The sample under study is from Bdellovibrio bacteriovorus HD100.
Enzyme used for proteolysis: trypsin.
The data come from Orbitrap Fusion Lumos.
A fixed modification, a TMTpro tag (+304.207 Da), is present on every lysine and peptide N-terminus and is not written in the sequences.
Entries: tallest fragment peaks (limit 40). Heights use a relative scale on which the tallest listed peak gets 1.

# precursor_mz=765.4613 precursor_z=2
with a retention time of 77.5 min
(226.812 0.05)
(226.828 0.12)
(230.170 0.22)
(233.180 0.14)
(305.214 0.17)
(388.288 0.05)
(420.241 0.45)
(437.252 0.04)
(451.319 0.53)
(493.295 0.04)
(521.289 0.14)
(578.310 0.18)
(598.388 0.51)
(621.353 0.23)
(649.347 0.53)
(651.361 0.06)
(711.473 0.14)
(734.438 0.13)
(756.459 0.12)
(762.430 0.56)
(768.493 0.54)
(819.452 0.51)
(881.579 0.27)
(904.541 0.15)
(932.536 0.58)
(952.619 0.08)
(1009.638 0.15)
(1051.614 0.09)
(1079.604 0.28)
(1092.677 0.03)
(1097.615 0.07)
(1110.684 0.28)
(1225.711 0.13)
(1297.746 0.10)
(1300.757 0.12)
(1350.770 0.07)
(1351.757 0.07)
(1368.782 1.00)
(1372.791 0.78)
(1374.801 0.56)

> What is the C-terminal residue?
It is lysine (K).

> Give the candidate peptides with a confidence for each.
DTGALGLFK
Probability: 99%
Also possible: none

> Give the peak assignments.
305.214 (intact tag), 420.241 (b1+), 451.319 (y1+), 493.295 (a2+), 521.289 (b2+), 578.310 (b3+), 598.388 (y2+), 621.353 (a4+), 649.347 (b4+), 711.473 (y3+), 734.438 (a5+), 756.459 (p-H2O++), 762.430 (b5+), 768.493 (y4+), 819.452 (b6+), 881.579 (y5+), 904.541 (a7+), 932.536 (b7+), 952.619 (y6+), 1009.638 (y7+), 1051.614 (a8+), 1079.604 (b8+), 1092.677 (y8-H2O+), 1110.684 (y8+)

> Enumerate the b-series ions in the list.
b1, b2, b3, b4, b5, b6, b7 and b8.

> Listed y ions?
y1, y2, y3, y4, y5, y6, y7 and y8.

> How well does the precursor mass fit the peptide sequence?
Error -1.9 ppm vs. calculated m/z 765.4628.